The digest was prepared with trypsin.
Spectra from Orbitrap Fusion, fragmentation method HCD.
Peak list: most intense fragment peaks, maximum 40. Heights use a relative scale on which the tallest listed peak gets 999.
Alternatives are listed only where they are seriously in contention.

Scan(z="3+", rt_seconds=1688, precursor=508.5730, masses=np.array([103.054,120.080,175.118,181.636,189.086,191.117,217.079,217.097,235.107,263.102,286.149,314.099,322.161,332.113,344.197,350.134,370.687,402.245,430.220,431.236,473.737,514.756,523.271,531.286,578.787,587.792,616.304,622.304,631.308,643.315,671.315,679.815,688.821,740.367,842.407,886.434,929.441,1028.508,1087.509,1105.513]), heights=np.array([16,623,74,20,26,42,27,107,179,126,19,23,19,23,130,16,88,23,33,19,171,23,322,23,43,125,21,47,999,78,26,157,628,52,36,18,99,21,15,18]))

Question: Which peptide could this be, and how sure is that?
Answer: FDSEVSGDREVQR, firm

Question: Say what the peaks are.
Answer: 120.080 imm. F | 175.118 y1 | 189.086 int. SE-CO | 217.079 int. SE | 235.107 a2 | 263.102 b2 | 286.149 y2-NH3 | 344.197 y5++ | 350.134 b3 | 402.245 y3 | 430.220 y7++ | 473.737 y8++ | 514.756 y9-NH3++ | 523.271 y9++ | 531.286 y4 | 578.787 y10-H2O++ | 587.792 y10++ | 622.304 y11-H2O++ | 631.308 y11++ | 679.815 y12-H2O++ | 688.821 y12++ | 842.407 y7-NH3 | 929.441 y8-NH3 | 1028.508 y9-NH3

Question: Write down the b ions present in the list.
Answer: b2 and b3.

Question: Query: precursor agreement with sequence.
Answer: Calculated m/z 508.5743 implies an error of -2.6 ppm.

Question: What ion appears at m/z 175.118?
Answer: The peak at m/z 175.118 belongs to y1, i.e. the last residue (R), charge 1+.

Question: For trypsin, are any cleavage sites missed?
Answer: The missed-cleavage count is 1, with no cut after R9.